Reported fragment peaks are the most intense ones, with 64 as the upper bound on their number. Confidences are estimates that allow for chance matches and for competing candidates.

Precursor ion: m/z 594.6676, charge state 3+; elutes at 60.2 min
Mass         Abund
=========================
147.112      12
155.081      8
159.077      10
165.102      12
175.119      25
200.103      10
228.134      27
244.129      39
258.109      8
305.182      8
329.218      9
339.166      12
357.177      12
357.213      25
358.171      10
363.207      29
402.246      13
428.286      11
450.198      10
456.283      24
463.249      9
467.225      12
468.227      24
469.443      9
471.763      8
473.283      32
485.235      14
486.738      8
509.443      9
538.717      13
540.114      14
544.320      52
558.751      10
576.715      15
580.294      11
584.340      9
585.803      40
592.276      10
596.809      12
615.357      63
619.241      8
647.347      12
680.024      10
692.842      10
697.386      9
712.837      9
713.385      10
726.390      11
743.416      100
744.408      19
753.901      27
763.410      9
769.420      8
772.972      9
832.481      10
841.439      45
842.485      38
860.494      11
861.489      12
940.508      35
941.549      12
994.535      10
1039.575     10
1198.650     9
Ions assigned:
* 175.119 = y1
* 200.103 = QA internal
* 228.134 = VQ internal
* 244.129 = b3
* 258.109 = GAE internal
* 329.218 = a4
* 357.177 = GAEV internal
* 357.213 = b4
* 402.246 = y3
* 428.286 = a5
* 456.283 = b5
* 473.283 = y4
* 544.320 = y5
* 584.340 = b6
* 615.357 = y6
* 726.390 = y7-NH3
* 743.416 = y7
* 841.439 = b9
* 842.485 = y8
* 940.508 = b10
* 941.549 = y9
* 1039.575 = b11
* 1198.650 = y12
Ranked matches:
#1 SGVIVQGAEVVQAAAQVR, confident
Modifications: none; Precursor error: +0.8 ppm; Intensity explained: 55%; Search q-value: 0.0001; From protein: G-patch domain-containing protein (TGME49_214820, A0A125YSV9); Position in protein: 335-352; Species: Toxoplasma gondii; Precursor neutral mass: 1780.981 Da; Order not fixed by the main ion series: S1-V3, G7-E9, Q16-V17

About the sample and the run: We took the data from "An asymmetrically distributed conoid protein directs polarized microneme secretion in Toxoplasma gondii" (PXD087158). The biological source of the sample is Toxoplasma gondii ME49. Sample details: extract: streptavidin enrichment of biotinylated proteins, in-gel tryptic digest. Protein digestion was performed with trypsin.